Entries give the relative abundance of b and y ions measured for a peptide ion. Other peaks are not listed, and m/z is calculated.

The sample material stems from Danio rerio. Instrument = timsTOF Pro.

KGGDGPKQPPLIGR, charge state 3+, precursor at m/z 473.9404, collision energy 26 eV
232.140 99 y(2)
278.184 287 y(5)(2+)
320.674 371 b(7)(2+)
326.711 999 y(6)(2+)
345.224 104 y(3)
358.172 292 b(4)
384.704 400 b(8)(2+)
415.194 237 b(5)
433.230 228 b(9)(2+)
458.309 158 y(4)
481.756 242 b(10)(2+)
503.314 287 y(9)(2+)
512.246 311 b(6)
531.825 54 y(10)(2+)
555.361 648 y(5)
640.341 415 b(7)
646.359 247 y(13)(2+)
652.414 865 y(6)
768.400 134 b(8)
780.473 188 y(7)
908.568 45 y(8)

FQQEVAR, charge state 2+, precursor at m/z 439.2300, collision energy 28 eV
246.156 533 y(2)
276.134 428 b(2)
345.224 523 y(3)
474.267 828 y(4)
533.235 105 b(4)
602.326 999 y(5)
730.384 609 y(6)

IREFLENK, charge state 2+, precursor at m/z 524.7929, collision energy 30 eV
261.156 248 y(2)
270.192 194 b(2)
390.198 200 y(3)
399.235 383 b(3)
503.282 281 y(4)
546.303 508 b(4)
650.351 286 y(5)
659.388 556 b(5)
779.393 54 y(6)
788.430 999 b(6)
902.473 356 b(7)
935.495 49 y(7)

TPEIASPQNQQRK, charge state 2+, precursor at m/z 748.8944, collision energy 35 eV
303.214 190 y(2)
328.150 380 b(3)
431.272 87 y(3)
441.234 325 b(4)
512.271 999 b(5)
559.331 238 y(4)
599.304 682 b(6)
673.374 571 y(5)
801.433 166 y(6)
898.485 389 y(7)
985.517 602 y(8)
1056.554 317 y(9)
1169.639 222 y(10)
1194.575 103 b(11)
1298.681 119 y(11)

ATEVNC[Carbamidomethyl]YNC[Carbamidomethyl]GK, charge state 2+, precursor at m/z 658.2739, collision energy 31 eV
204.134 579 y(2)
302.135 237 b(3)
364.165 322 y(3)
401.203 289 b(4)
478.208 493 y(4)
515.246 237 b(5)
641.271 296 y(5)
675.277 197 b(6)
801.302 585 y(6)
915.345 999 y(7)
952.383 131 b(8)
1014.413 335 y(8)
1143.456 59 y(9)